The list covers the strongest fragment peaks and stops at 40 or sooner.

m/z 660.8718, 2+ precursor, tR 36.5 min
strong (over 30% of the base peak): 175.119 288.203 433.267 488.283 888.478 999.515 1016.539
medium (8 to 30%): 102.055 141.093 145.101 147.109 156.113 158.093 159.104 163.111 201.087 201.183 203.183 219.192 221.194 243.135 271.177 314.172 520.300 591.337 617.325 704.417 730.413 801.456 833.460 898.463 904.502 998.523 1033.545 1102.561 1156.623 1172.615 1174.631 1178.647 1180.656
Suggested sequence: [iTRAQ8plex]-QSALEAELR 50%; alternatively [iTRAQ8plex]-QSALEAEIR 50%
Leucine and isoleucine cannot be told apart here.
Fragment assignments for the leading candidate:
102.055,E immonium
158.093,y1-NH3
175.119,y1
201.087,int EA
243.135,int LE
271.177,y2-NH3
288.203,y2
314.172,int ALE
433.267,b1
488.283,y4
520.300,b2
591.337,b3
617.325,y5
704.417,b4
730.413,y6
801.456,y7
833.460,b5
888.478,y8
904.502,b6
1016.539,b7-NH3
1033.545,b7

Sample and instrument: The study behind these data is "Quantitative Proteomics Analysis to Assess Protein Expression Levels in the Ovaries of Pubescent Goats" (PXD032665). Sample organism: Capra hircus. Sample details: strain: Anhui white goat; material: ovary; itraq mix: prepubertal and pubertal ovaries. The protease used was trypsin. Instrument | Q Exactive HF.